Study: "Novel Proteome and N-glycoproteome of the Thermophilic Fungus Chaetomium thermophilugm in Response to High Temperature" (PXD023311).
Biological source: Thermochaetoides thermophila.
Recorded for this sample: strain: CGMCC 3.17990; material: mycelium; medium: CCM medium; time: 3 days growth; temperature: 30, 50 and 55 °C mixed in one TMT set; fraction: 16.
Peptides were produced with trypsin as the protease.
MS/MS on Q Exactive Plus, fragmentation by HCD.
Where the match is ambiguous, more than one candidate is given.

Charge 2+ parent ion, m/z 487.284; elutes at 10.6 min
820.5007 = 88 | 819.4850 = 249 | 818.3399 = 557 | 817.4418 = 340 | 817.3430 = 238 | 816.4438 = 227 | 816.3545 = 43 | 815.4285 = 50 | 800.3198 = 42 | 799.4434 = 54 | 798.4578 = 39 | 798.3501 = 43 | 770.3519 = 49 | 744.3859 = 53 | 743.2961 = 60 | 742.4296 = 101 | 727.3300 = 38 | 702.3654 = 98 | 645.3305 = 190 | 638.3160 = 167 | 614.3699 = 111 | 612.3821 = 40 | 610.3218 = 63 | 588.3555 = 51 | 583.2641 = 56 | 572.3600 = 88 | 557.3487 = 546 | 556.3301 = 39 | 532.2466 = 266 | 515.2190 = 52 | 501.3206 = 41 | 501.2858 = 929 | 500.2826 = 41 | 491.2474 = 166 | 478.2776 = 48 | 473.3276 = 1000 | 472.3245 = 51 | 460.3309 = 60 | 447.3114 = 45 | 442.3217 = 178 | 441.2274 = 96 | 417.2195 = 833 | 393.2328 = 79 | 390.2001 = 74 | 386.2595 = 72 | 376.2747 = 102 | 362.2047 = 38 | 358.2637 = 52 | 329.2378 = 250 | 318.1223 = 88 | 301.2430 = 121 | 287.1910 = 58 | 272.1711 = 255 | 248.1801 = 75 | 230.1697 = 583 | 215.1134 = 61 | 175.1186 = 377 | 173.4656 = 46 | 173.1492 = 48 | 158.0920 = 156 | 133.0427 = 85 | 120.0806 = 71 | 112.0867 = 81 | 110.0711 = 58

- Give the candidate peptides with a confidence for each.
  [TMT6plex]-VLDANGR
How sure: 0.98

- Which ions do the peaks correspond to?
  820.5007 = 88 unassigned | 819.4850 = 249 unassigned | 818.3399 = 557 unassigned | 817.4418 = 340 unassigned | 817.3430 = 238 unassigned | 816.4438 = 227 unassigned | 816.3545 = 43 unassigned | 815.4285 = 50 unassigned | 800.3198 = 42 unassigned | 799.4434 = 54 b6 | 798.4578 = 39 unassigned | 798.3501 = 43 unassigned | 770.3519 = 49 unassigned | 744.3859 = 53 unassigned | 743.2961 = 60 unassigned | 742.4296 = 101 b5 | 727.3300 = 38 unassigned | 702.3654 = 98 unassigned | 645.3305 = 190 y6 | 638.3160 = 167 unassigned | 614.3699 = 111 unassigned | 612.3821 = 40 unassigned | 610.3218 = 63 unassigned | 588.3555 = 51 unassigned | 583.2641 = 56 unassigned | 572.3600 = 88 unassigned | 557.3487 = 546 b3 | 556.3301 = 39 unassigned | 532.2466 = 266 y5 | 515.2190 = 52 y5-NH3 | 501.3206 = 41 unassigned | 501.2858 = 929 unassigned | 500.2826 = 41 unassigned | 491.2474 = 166 unassigned | 478.2776 = 48 prec-H2O++ | 473.3276 = 1000 unassigned | 472.3245 = 51 unassigned | 460.3309 = 60 unassigned | 447.3114 = 45 unassigned | 442.3217 = 178 b2 | 441.2274 = 96 unassigned | 417.2195 = 833 y4 | 393.2328 = 79 unassigned | 390.2001 = 74 unassigned | 386.2595 = 72 unassigned | 376.2747 = 102 unassigned | 362.2047 = 38 unassigned | 358.2637 = 52 unassigned | 329.2378 = 250 b1 | 318.1223 = 88 unassigned | 301.2430 = 121 a1 | 287.1910 = 58 unassigned | 272.1711 = 255 unassigned | 248.1801 = 75 unassigned | 230.1697 = 583 intact tag | 215.1134 = 61 y2-NH3 | 175.1186 = 377 y1 | 173.4656 = 46 unassigned | 173.1492 = 48 unassigned | 158.0920 = 156 y1-NH3 | 133.0427 = 85 unassigned | 120.0806 = 71 unassigned | 112.0867 = 81 immonium R-NH3 | 110.0711 = 58 unassigned

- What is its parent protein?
  Putative oxysterol-binding protein (CTHT_0014900, G0S1U9, Chaetomium thermophilum), residues 1061 to 1067.

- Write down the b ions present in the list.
  b1, b2, b3, b5 and b6.

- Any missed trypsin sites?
  None.